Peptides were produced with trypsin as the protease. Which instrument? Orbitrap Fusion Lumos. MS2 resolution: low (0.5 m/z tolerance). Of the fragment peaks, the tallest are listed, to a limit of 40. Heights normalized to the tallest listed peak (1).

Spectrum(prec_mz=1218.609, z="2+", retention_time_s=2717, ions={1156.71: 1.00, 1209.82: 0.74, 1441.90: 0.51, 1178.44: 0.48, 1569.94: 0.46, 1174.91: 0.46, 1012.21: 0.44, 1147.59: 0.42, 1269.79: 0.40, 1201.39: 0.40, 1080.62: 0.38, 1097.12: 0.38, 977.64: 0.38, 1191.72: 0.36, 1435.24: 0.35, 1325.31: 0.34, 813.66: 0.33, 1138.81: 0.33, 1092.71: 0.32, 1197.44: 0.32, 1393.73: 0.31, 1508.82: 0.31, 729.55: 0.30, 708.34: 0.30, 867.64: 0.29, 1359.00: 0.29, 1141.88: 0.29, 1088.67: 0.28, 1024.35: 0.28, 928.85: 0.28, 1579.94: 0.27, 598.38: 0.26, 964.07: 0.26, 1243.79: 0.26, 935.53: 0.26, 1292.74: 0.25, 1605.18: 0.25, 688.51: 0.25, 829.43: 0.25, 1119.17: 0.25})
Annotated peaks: 813.66 is y7 | 1156.71 is y10 | 1269.79 is y11 | 1441.90 is y13 | 1569.94 is y15 | 977.64 is y19²⁺ | 1141.88 is y23²⁺ | 1508.82 is b17 | 928.85 is y8 or y18²⁺ | 1209.82 is p-H2O²⁺
Top candidate: GPVGDGPDGDGAGDLPMDLLSVLLR
ID confidence: 90%
Modifications: none
Molecular formula: C104H170N28O37S
Calculated mass: 2435.2002 Da
Share of listed intensity explained: 33%
Bond coverage: 8 of 24
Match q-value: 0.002
Stretches of unproven order: G1-P2, V3-G6, P7-D10, G11-A12, G13-D14, P16-M17, L19-R25